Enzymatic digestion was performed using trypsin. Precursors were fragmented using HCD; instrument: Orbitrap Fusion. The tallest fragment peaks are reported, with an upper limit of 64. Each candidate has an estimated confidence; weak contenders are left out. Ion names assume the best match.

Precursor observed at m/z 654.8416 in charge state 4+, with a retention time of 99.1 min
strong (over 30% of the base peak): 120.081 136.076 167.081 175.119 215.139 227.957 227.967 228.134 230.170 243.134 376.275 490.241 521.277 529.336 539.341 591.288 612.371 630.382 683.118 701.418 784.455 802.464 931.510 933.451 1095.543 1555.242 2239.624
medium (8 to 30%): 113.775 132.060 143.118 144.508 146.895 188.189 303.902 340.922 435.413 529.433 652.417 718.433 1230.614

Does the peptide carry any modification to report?
Yes, the peptide has a TMT 6/10/11-plex tag on the N-terminus.

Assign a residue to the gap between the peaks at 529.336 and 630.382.
Between the peaks lies a gap of 101.046, matching threonine (T), for which the residue mass is 101.048.

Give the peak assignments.
175.119 [y1 +R], 490.241 [y3 +WE], 591.288 [y4 +T], 933.451 [y7 +NDI], 1230.614 [y10 +PSL], 529.336 [b2 +[+229.1629]-WL], 630.382 [b3 +T], 701.418 [b4 +A], 802.464 [b5 +T], 931.510 [b6 +E], 612.371 [b3-H2O], 784.455 [b5-H2O], 230.170 [whole tag]

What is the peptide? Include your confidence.
[+229.1629]-WLTATELENVPSLNDITWER - 0.99

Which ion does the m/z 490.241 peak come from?
Ion y3 is the peak at m/z 490.241: the last 3 residues (WER), charge 1+.